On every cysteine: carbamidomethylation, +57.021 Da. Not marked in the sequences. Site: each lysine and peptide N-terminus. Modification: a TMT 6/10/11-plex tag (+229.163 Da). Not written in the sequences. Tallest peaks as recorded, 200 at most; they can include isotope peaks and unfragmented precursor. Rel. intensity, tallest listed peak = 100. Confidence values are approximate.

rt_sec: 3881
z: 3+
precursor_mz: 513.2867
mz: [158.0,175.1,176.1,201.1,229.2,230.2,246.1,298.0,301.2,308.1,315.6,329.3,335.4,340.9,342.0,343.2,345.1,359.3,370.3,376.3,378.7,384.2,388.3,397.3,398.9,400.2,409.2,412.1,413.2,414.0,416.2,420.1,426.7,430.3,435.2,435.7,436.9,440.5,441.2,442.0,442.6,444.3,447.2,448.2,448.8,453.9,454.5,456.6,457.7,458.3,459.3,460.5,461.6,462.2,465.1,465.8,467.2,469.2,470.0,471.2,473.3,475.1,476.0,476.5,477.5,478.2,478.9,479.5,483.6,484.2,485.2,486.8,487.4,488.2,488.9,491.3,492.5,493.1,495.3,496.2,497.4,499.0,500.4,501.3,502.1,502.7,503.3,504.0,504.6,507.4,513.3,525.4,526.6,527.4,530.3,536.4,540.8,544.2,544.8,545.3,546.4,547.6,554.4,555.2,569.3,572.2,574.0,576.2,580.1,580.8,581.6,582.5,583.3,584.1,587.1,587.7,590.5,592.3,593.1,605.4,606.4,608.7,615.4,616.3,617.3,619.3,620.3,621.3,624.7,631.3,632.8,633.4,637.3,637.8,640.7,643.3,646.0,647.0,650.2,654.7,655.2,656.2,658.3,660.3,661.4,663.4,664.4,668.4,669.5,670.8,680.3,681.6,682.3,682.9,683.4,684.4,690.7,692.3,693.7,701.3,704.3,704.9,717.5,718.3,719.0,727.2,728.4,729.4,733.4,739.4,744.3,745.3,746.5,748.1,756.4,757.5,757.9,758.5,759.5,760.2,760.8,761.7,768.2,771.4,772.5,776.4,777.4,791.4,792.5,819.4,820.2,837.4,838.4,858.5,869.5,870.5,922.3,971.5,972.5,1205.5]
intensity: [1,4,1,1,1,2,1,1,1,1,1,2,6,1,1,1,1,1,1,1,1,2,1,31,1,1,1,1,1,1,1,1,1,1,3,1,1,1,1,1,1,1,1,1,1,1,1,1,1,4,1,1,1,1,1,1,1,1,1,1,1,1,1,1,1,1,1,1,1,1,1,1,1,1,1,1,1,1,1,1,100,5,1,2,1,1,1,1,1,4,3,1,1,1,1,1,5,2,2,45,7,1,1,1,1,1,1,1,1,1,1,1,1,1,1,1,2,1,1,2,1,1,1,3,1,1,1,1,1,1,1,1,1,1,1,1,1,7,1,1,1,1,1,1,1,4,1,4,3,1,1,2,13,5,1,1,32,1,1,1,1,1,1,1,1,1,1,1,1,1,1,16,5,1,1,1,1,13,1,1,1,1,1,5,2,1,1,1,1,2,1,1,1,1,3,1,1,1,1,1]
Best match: VTDAEIAEVLAR + a sodium ion in place of a proton (+21.982 Da) (site open), probable, 90%
Source protein: Chaperone protein ClpB (clpB, P63285) | Observed mass: 1536.838 Da
Fragment annotation:
175.1,y1+
458.3,y4+
771.4,y7+
497.4,y9++
545.3,b3+
616.3,b4+
384.2,b5++
540.8,b8++
590.5,b9++
647.0,b10++
682.3,b11++
507.4,precursor-H2O+++
459.3,y4+ M+1
546.4,b3+ M+1
617.3,b4+ M+1
772.5,y7+ M+1

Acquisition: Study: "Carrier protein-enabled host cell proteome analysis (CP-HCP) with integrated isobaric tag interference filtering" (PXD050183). The analysed material came from Escherichia coli. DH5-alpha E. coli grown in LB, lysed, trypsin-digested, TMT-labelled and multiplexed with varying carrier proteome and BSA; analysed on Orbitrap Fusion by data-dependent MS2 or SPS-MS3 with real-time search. Conditions of this sample: strain: DH5-alpha; material: cell lysate digest; medium: LB broth. The proteins were cleaved with trypsin. The instrument in this experiment was Orbitrap Fusion; ions were fragmented by CID. Fragment m/z values are accurate only to about 0.5.